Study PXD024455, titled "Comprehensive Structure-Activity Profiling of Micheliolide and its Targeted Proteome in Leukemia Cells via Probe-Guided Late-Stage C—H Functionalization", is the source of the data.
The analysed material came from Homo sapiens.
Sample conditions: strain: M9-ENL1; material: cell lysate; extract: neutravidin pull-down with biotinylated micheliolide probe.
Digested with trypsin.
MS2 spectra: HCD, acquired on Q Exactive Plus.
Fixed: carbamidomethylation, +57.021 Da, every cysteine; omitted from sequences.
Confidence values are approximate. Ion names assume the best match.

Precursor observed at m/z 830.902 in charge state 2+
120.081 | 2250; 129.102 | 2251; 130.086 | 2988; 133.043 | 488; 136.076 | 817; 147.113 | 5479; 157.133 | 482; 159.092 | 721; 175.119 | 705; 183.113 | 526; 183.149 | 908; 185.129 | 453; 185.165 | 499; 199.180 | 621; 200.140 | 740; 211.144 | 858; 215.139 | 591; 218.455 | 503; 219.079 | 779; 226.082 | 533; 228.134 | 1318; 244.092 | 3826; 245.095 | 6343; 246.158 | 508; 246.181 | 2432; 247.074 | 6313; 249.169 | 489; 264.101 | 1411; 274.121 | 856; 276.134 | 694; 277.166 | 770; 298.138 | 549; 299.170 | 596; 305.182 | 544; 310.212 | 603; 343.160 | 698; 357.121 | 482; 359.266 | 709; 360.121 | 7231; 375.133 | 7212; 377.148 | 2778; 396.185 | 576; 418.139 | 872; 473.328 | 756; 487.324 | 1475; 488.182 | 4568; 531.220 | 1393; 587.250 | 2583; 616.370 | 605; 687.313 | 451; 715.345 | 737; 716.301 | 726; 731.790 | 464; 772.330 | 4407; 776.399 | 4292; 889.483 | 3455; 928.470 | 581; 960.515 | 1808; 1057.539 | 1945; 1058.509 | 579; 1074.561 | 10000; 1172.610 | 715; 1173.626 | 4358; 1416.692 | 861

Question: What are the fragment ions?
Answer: y1 +K = 147.113 | y2 +V = 246.181 | y3 +L = 359.266 | y4 +Q = 487.324 | y5 +E = 616.370 | y6 +C = 776.399 | y7 +L = 889.483 | y8 +A = 960.515 | y9 +N = 1074.561 | y10 +V = 1173.626 | b2 +[Acetyl]-AM = 245.095 | b3 +D = 360.121 | b4 +Q = 488.182 | b5 +V = 587.250 | b7 +NA = 772.330 | y1-H2O = 129.102 | y1-NH3 = 130.086 | y9-NH3 = 1057.539 | internal-AL-CO = 157.133 | internal-AL = 185.129 | internal-QV-CO = 200.140 | internal-MD-CO = 219.079 | internal-QV = 228.134 | internal-DQ = 244.092 | internal-MD = 247.074 | internal-LC = 274.121 | internal-NAL = 299.170 | internal-DQV = 343.160 | internal-MDQ = 375.133 | internal-CEQ = 418.139 | internal-LCEQ = 531.220 | immonium C(cam) = 133.043

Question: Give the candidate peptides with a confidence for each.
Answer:
1. [Acetyl]-AMDQVNALCEQLVK	99%

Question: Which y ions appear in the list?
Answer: y1, y2, y3, y4, y5, y6, y7, y8, y9 and y10.